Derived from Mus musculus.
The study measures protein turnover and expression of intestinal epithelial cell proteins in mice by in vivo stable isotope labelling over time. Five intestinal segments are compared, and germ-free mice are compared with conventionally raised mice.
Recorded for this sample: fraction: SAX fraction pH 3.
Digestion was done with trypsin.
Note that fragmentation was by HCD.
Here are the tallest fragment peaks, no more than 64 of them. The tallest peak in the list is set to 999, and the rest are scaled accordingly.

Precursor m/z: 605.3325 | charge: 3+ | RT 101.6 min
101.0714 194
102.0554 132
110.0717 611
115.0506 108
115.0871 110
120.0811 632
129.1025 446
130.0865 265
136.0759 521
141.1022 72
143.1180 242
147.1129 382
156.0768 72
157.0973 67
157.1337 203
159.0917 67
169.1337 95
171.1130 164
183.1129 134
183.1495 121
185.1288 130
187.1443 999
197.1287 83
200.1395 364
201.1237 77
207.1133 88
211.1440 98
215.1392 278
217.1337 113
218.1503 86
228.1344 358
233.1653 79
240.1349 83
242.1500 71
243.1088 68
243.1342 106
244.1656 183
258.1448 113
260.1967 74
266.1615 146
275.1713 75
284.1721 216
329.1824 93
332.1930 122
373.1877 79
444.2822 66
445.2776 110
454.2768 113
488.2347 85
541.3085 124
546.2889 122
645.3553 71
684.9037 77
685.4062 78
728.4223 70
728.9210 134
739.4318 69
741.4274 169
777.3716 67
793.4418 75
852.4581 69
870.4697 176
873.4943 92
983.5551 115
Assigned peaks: E immonium at 102.0554, H immonium at 110.0717, F immonium at 120.0811, y(1)-H2O at 129.1025, y(1)-NH3 at 130.0865, internal-GL-CO at 143.1180, y(1) at 147.1129, internal-LA-CO at 157.1337, internal-GL at 171.1130, internal-SL-H2O at 183.1129, internal-LA at 185.1288, a(2) at 187.1443, b(2)-H2O at 197.1287, internal-LN-CO at 200.1395, internal-SL at 201.1237, b(2) at 215.1392, internal-LN at 228.1344, internal-LSG-H2O at 240.1349, internal-LAG at 242.1500, internal-AGN at 243.1088, internal-LE at 243.1342, internal-LSG at 258.1448, y(2)-H2O at 266.1615, y(2) at 284.1721, b(3) at 329.1824, y(4) at 454.2768, y(5) at 541.3085, y(7) at 741.4274, y(8)-H2O at 852.4581, y(8) at 870.4697, y(9) at 983.5551
Putative peptide: TLNLAGNFLESLSGLHK
Match confidence: 0.99
Modified residues: none
Precursor error: +1.3 ppm
Matched intensity: 67%
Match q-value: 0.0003
Observed mass: 1812.976 Da
Order not shown by the fragments: T1-L2, L4-F8, S11-L12, G14-L15